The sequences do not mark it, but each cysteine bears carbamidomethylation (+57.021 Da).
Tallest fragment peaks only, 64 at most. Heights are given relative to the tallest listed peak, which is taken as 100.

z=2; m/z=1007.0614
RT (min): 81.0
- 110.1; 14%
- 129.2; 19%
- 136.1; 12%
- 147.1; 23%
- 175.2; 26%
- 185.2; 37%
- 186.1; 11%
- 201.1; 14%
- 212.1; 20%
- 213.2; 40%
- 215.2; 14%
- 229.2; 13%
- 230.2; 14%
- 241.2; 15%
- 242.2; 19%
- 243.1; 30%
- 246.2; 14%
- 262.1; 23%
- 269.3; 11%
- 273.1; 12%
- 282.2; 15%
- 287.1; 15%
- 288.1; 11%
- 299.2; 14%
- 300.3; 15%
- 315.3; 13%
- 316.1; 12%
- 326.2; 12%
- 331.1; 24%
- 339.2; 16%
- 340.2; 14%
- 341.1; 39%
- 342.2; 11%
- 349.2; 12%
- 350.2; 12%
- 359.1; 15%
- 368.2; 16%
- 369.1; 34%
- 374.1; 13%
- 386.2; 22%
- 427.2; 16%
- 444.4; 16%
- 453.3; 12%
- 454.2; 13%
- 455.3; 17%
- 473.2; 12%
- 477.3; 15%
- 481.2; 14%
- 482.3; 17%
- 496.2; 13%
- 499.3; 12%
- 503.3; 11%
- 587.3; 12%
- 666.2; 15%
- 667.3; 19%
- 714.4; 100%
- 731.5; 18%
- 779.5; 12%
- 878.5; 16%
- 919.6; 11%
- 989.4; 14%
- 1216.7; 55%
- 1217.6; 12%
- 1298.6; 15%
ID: QTGVIQGLPLQFSGNNLVK
Conf.: 99%
Calculated monoisotopic mass: 2012.1055 Da
Matched intensity: 49%
Assignments:
- 110.1; 14% (?)
- 129.2; 19% (y1-H2O)
- 136.1; 12% (?)
- 147.1; 23% (y1)
- 175.2; 26% (?)
- 185.2; 37% (?)
- 186.1; 11% (?)
- 201.1; 14% (?)
- 212.1; 20% (b2-H2O)
- 213.2; 40% (b2-NH3)
- 215.2; 14% (?)
- 229.2; 13% (y2-NH3)
- 230.2; 14% (b2)
- 241.2; 15% (?)
- 242.2; 19% (?)
- 243.1; 30% (?)
- 246.2; 14% (y2)
- 262.1; 23% (?)
- 269.3; 11% (?)
- 273.1; 12% (?)
- 282.2; 15% (?)
- 287.1; 15% (b3)
- 288.1; 11% (?)
- 299.2; 14% (?)
- 300.3; 15% (?)
- 315.3; 13% (?)
- 316.1; 12% (?)
- 326.2; 12% (?)
- 331.1; 24% (?)
- 339.2; 16% (?)
- 340.2; 14% (?)
- 341.1; 39% (y3-H2O)
- 342.2; 11% (?)
- 349.2; 12% (?)
- 350.2; 12% (?)
- 359.1; 15% (?)
- 368.2; 16% (b4-H2O)
- 369.1; 34% (b4-NH3)
- 374.1; 13% (?)
- 386.2; 22% (b4)
- 427.2; 16% (?)
- 444.4; 16% (?)
- 453.3; 12% (?)
- 454.2; 13% (?)
- 455.3; 17% (y4-H2O)
- 473.2; 12% (y4)
- 477.3; 15% (?)
- 481.2; 14% (b5-H2O)
- 482.3; 17% (b5-NH3)
- 496.2; 13% (?)
- 499.3; 12% (b5)
- 503.3; 11% (?)
- 587.3; 12% (y5)
- 666.2; 15% (?)
- 667.3; 19% (b7-NH3)
- 714.4; 100% (y7-NH3)
- 731.5; 18% (y7)
- 779.5; 12% (b8-H2O)
- 878.5; 16% (y8)
- 919.6; 11% (?)
- 989.4; 14% (?)
- 1216.7; 55% (y11)
- 1217.6; 12% (y11 M+1)
- 1298.6; 15% (?)

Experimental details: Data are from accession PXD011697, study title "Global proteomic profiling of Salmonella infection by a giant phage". Sample details: organism: Salmonella enterica serovar Typhimurium; material: cells; medium: M9CA medium with glucose. For digestion, trypsin was used. The spectra were recorded on Orbitrap Fusion Lumos. Fragment masses are of low resolution, good to about 0.5 m/z.